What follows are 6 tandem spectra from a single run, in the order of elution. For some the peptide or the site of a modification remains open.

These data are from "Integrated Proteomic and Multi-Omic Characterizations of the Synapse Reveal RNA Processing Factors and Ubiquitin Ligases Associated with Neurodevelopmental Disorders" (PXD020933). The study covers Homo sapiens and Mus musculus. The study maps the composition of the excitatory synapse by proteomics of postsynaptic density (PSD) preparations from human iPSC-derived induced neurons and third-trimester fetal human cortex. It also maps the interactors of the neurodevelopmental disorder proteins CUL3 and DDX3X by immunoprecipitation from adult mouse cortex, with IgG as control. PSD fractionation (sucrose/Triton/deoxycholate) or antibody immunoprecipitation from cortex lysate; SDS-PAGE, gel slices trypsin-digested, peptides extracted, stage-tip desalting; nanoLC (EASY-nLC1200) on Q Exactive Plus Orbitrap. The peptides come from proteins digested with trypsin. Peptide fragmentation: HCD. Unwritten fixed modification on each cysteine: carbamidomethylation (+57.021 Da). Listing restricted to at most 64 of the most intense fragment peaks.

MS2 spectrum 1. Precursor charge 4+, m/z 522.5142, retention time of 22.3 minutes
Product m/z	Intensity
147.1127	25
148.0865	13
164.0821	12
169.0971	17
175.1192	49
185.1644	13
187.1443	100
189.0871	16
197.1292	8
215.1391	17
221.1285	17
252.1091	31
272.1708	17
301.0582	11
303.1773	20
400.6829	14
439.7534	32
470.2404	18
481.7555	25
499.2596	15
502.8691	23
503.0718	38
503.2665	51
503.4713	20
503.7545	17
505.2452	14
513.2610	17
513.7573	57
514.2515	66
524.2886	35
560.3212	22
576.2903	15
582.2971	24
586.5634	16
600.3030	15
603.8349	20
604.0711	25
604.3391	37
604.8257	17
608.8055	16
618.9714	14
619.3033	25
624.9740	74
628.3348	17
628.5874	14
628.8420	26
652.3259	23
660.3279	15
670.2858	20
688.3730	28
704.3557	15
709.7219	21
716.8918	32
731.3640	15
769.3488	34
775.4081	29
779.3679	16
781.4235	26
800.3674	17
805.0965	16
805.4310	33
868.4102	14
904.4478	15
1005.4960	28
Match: TIETRN(-nh3)GEVVTESQKEQR - unlikely
Neutral mass: 2086.028 Da
Ions assigned:
175.1192	y1
187.1443	a2
197.1292	b2-H2O
215.1391	b2
303.1773	y2
624.9740	y16(3+)
688.3730	y5
775.4081	y6
904.4478	y7
1005.4960	y8

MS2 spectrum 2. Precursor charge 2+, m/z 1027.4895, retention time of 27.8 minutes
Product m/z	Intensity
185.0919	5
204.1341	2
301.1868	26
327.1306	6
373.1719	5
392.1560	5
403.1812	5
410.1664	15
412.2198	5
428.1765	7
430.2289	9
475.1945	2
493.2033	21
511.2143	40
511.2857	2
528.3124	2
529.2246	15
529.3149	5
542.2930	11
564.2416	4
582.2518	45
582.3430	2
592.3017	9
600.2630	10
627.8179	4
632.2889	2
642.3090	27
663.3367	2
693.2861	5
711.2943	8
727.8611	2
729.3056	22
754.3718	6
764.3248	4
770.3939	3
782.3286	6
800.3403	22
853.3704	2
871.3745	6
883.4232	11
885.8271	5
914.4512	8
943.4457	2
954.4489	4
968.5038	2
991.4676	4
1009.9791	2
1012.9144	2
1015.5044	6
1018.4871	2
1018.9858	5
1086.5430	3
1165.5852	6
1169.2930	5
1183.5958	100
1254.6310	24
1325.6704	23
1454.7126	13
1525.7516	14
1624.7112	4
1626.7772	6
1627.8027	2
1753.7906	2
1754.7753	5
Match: GE(-h2o)GTTTAEAAPATGSKPDEPGK - possible; alternatively GEGTT(-h2o)TAEAAPATGSKPDEPGK - unlikely; alternatively GEGT(-h2o)TTAEAAPATGSKPDEPGK - unlikely
Positional isomers that this scan does not fully resolve.
Taxon: Homo sapiens
Neutral mass: 2052.964 Da
Ions assigned, taking the likeliest candidate:
204.1341	y2
301.1868	y3
327.1306	b4
373.1719	internal TAEA
403.1812	internal TTAE
410.1664	b5-H2O
412.2198	y4-H2O
428.1765	b5
430.2289	y4
511.2143	b6-H2O
529.2246	b6
542.2930	internal PATGSK
582.2518	b7-H2O
592.3017	y12(2+)
600.2630	b7
627.8179	y13(2+)
642.3090	y6
663.3367	y14(2+)
711.2943	b8-H2O
727.8611	y15(2+)
729.3056	b8
754.3718	y16-H2O(2+)
782.3286	b9-H2O
800.3403	b9
853.3704	b10-H2O
871.3745	b10
914.4512	y9
1015.5044	y10
1018.4871	prec-H2O(2+)
1018.9858	prec-H2O(2+) 13C
1086.5430	y11
1165.5852	y12-H2O
1183.5958	y12
1254.6310	y13
1325.6704	y14
1454.7126	y15
1525.7516	y16
1753.7906	b19

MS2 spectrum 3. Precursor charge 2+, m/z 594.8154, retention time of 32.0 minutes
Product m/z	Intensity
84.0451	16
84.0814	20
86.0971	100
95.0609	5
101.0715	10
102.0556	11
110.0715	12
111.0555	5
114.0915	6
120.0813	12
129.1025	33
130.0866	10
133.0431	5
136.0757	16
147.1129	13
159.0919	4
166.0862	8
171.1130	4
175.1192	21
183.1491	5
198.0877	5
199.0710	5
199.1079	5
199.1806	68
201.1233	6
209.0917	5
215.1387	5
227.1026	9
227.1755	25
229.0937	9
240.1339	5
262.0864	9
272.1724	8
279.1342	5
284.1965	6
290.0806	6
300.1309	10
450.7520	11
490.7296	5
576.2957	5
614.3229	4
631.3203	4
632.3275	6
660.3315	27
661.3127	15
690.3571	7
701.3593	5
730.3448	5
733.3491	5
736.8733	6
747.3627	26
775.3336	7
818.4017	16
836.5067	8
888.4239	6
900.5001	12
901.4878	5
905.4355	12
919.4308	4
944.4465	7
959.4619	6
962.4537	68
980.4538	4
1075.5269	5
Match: LLGSASPS(fo)SSVR - unlikely; alternatively LLGSASPSS(fo)SVR - unlikely; alternatively LLGSASPSSS(fo)VR - unlikely
Positional isomers that this scan does not fully resolve.
Taxon: Homo sapiens
Neutral mass: 1187.616 Da
Ions assigned, taking the likeliest candidate:
86.0971	immonium L/I
171.1130	internal LG
175.1192	y1
199.1806	a2
227.1755	b2
284.1965	b3
660.3315	y6
747.3627	y7
818.4017	y8
905.4355	y9
944.4465	y10-H2O
962.4537	y10

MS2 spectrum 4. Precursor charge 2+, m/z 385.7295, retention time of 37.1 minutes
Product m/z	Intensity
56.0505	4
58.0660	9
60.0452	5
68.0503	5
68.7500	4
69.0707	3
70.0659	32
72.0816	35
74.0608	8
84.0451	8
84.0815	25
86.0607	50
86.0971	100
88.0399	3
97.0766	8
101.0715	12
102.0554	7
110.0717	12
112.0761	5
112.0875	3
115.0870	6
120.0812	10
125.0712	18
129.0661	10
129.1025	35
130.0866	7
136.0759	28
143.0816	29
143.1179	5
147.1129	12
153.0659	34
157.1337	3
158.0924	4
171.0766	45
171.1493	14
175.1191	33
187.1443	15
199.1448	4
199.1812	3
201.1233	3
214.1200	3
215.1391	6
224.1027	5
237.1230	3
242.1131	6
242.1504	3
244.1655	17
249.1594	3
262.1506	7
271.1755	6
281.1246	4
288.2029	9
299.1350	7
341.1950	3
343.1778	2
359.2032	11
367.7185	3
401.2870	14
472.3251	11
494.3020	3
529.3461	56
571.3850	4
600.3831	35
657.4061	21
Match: (ac)-AGAGALLR - probable
Monoisotopic mass: 769.4446 Da
Explained intensity: 56%
Taxon: Homo sapiens
Neutral mass: 769.444 Da
Ions assigned:
86.0607	a1
86.0971	immonium L/I
101.0715	internal GA-CO
112.0875	immonium R-NH3
129.0661	internal GA
143.0816	a2
153.0659	b2-H2O
158.0924	y1-NH3
171.0766	b2
175.1191	y1
214.1200	a3
224.1027	b3-H2O
242.1131	b3
242.1504	internal GAL
271.1755	y2-NH3
281.1246	b4-H2O
288.2029	y2
299.1350	b4
401.2870	y3
472.3251	y4
529.3461	y5
600.3831	y6
657.4061	y7

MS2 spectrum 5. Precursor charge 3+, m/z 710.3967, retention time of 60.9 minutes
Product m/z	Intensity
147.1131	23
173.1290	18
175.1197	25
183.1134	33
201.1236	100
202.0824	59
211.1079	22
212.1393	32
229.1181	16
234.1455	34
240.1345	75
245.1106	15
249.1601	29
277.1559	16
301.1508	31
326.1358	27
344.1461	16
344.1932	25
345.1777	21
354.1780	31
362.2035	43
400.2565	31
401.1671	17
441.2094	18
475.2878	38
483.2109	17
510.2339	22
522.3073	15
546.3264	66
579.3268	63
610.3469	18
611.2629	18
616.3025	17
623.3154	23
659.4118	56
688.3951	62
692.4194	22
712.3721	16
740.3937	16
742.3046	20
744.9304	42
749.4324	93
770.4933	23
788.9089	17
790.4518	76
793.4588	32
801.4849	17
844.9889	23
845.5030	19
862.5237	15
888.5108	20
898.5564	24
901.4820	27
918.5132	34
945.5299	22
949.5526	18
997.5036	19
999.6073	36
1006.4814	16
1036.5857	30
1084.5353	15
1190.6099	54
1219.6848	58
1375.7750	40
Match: (+26)-VNNSSLIGVGYTQTLRPGVK - likely
Neutral mass: 2128.168 Da
Ions assigned:
147.1131	y1
212.1393	a2
240.1345	b2
354.1780	b3
400.2565	y4
441.2094	b4
510.2339	b5-H2O
610.3469	y11(2+)
623.3154	b6-H2O
688.3951	y13(2+)
744.9304	y14(2+)
770.4933	y7
801.4849	y15(2+)
844.9889	y16(2+)
888.5108	y17(2+)
898.5564	y8
945.5299	y18(2+)
999.6073	y9
1219.6848	y11
1375.7750	y13

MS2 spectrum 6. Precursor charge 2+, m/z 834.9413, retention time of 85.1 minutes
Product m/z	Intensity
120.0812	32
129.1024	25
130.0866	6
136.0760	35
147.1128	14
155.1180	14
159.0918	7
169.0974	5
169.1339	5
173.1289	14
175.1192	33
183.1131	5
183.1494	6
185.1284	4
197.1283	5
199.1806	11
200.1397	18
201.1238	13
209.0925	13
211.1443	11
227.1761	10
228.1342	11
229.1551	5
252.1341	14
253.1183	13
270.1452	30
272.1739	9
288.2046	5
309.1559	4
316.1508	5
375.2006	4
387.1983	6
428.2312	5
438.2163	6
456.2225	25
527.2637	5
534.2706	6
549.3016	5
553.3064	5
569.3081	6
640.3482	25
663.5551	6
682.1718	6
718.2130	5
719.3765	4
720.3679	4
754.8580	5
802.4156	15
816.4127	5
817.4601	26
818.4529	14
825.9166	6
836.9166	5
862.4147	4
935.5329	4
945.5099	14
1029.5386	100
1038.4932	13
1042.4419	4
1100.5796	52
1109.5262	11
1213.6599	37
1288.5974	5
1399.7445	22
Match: (+26)-DKWLAPDGLIFPDR - probable
Monoisotopic mass: 1667.8671 Da
Explained intensity: 57%
Neutral mass: 1667.868 Da
Ions assigned:
120.0812	immonium F
159.0918	immonium W
169.0974	internal AP
175.1192	y1
185.1284	internal LA
199.1806	internal LI-CO
227.1761	internal LI
252.1341	b2-H2O
253.1183	b2-NH3
270.1452	b2
387.1983	y3
428.2312	a3
438.2163	b3-H2O
456.2225	b3
534.2706	y4
569.3081	b4
640.3482	b5
720.3679	b6-NH3
817.4601	y7
1029.5386	y9
1100.5796	y10
1213.6599	y11
1399.7445	y12